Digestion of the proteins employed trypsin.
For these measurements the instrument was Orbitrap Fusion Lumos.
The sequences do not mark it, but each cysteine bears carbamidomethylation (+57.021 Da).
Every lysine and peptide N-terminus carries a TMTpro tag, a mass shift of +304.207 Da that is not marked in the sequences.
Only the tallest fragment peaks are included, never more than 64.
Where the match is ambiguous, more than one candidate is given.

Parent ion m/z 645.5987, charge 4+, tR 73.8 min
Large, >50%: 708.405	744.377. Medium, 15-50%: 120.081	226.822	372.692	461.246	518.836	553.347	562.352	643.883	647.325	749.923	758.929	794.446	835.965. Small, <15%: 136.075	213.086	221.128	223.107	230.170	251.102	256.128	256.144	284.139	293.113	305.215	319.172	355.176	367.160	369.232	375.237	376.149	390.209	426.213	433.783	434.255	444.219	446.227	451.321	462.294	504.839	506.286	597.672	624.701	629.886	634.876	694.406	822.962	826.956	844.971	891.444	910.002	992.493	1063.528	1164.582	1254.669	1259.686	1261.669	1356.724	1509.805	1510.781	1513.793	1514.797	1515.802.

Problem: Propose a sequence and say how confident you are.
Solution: {"EKGISYETATFPWAASGR": 0.99}

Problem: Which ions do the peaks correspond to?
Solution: imm(F) at 120.08; imm(Y) at 136.08; int(SY-CO) at 223.11; int(SY) at 251.10; int(PW-CO) at 256.14; int(PW) at 284.14; int(YE) at 293.11; cleaved tag at 305.22; y3 at 319.17; int(PWA) at 355.18; y7++ at 372.69; y4 at 390.21; int(PWAA) at 426.21; b2++ at 433.78; b1 at 434.26; y5-NH3 at 444.22; y8++ at 446.23; y5 at 461.25; b3++ at 462.29; b4++ at 518.84; b5-H2O++ at 553.35; b5++ at 562.35; b6-H2O++ at 634.88; b6++ at 643.88; y6 at 647.33; b7++ at 708.41; y7 at 744.38; b8-H2O++ at 749.92; b8++ at 758.93; b9++ at 794.45; b10-H2O++ at 835.97; b10++ at 844.97; y8 at 891.44; y9 at 992.49; y10 at 1063.53; y11 at 1164.58